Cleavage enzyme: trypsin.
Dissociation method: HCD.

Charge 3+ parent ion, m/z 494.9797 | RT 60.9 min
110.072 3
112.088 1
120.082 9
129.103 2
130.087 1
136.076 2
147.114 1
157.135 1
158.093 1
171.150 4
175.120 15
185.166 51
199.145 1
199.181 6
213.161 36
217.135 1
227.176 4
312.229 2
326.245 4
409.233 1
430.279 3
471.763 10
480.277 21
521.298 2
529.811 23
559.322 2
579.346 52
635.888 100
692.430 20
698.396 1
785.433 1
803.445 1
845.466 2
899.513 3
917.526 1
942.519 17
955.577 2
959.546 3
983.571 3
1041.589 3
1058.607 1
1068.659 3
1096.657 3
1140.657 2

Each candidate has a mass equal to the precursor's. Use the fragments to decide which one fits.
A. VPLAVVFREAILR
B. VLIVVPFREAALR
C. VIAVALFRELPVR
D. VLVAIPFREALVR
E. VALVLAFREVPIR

B, which is VLIVVPFREAALR. Matched b and y ions stand at 2 for A, 12 for B, 4 for C, 6 for D and 2 for E.

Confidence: 0.99
Peak assignments: [(175.120, "y1"), (430.279, "y4"), (559.322, "y5"), (959.546, "y8"), (480.277, "y8 2+"), (1058.607, "y9"), (529.811, "y9 2+"), (579.346, "y10 2+"), (635.888, "y11 2+"), (692.430, "y12 2+"), (213.161, "b2"), (326.245, "b3"), (158.093, "y1-NH3"), (698.396, "y6-NH3"), (845.466, "y7-NH3"), (942.519, "y8-NH3"), (471.763, "y8-NH3 2+"), (1041.589, "y9-NH3"), (521.298, "y9-NH3 2+"), (1140.657, "y10-NH3"), (185.166, "a2"), (171.150, "int. VV-CO"), (199.145, "int. VV"), (199.181, "int. LI-CO"), (227.176, "int. LI"), (312.229, "int. IVV"), (112.088, "immonium R-NH3"), (120.082, "immonium F")]